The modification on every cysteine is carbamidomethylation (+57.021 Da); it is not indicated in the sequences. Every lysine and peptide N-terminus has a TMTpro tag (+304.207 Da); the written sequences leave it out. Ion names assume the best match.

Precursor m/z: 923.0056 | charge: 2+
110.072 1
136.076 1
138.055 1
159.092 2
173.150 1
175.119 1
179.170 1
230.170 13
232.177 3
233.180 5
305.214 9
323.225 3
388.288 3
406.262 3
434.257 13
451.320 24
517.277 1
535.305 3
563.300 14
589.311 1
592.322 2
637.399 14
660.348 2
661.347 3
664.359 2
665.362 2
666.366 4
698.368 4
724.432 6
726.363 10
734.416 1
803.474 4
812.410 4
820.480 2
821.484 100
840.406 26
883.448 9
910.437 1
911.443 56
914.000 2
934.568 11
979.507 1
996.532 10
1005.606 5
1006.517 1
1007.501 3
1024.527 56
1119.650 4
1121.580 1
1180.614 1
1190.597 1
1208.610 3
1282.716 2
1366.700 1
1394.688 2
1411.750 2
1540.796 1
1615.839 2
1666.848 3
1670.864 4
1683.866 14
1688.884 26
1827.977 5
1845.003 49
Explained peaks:
451.320	y1
637.399	y2
724.432	y3
821.484	y4
934.568	y5
1005.606	y6
1119.650	y7
1282.716	y8
1411.750	y9
434.257	b1
563.300	b2
726.363	b3
840.406	b4
911.443	b5
1024.527	b6
1121.580	b7
1208.610	b8
1394.688	b9
803.474	y4-H2O
1006.517	b6-H2O
1007.501	b6-NH3
1190.597	b8-H2O
406.262	a1
535.305	a2
698.368	a3
812.410	a4
883.448	a5
996.532	a6
1180.614	a8
1366.700	a9
914.000	parent-H2O++
1845.003	parent
136.076	imm Y
159.092	imm W
305.214	tag ion
Assignment: EEYNALPSWK (99%)
Modifications: only the fixed ones | Chemical formula: C73[13C]14H131N15[15N]4O24 | Precursor mass error: +0.1 ppm | Cleavages seen: 9 of 9 | Species: Python bivittatus | Order not shown by the fragments: none

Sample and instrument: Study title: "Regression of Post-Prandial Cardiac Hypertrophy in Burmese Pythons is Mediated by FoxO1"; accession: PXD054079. Sample species: Python bivittatus. Sample details: material: heart ventricle tissue; mixed: pooled feeding timepoints (TMT multiplex). Peptides were generated by digestion with trypsin. Instrument = Q Exactive HF-X. Where isotope peaks gave a fragment's charge, it was converted to its singly charged m/z.